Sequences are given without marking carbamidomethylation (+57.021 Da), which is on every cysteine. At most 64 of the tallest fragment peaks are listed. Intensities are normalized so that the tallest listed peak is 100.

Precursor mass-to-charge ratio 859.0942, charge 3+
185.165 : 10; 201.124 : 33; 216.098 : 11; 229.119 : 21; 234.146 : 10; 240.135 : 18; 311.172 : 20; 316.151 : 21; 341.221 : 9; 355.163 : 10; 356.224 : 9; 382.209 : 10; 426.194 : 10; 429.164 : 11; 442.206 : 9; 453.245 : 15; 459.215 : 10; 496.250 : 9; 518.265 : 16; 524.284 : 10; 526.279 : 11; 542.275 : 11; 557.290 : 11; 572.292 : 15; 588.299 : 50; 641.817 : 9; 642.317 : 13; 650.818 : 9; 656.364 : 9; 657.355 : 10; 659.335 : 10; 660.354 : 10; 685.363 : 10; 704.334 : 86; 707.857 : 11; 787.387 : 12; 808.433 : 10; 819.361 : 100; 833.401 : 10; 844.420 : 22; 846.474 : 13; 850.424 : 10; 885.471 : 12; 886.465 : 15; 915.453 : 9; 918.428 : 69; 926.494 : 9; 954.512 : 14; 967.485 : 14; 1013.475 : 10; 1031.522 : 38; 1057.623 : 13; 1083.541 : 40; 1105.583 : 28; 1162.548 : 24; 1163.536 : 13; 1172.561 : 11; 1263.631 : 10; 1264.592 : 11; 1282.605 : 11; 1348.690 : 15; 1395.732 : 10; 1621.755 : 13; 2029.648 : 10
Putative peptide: IDSIGLAHFPNFTMLVDGENTQR
Certainty: 90%
PTMs: none
Chemical formula: C113H175N31O36S
Theoretical neutral mass: 2574.2537 Da
Mass error: +2.8 ppm
Matched intensity: 42%
Bonds covered: 10 of 22
Stretches of unproven order: I1-D2, I4-F9, N11-T13, G18-E19, N20-R23
Interpreted peaks:
* 201.124 = a2
* 216.098 = int NT
* 229.119 = b2
* 316.151 = b3
* 518.265 = y4
* 526.279 = b10++
* 704.334 = y6
* 819.361 = y7
* 918.428 = y8
* 954.512 = b9
* 1031.522 = y9
* 1162.548 = y10
* 1395.732 = b13-H2O
* 1621.755 = y14

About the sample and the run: The proteins were cleaved with trypsin. MS2 fragmentation method: HCD.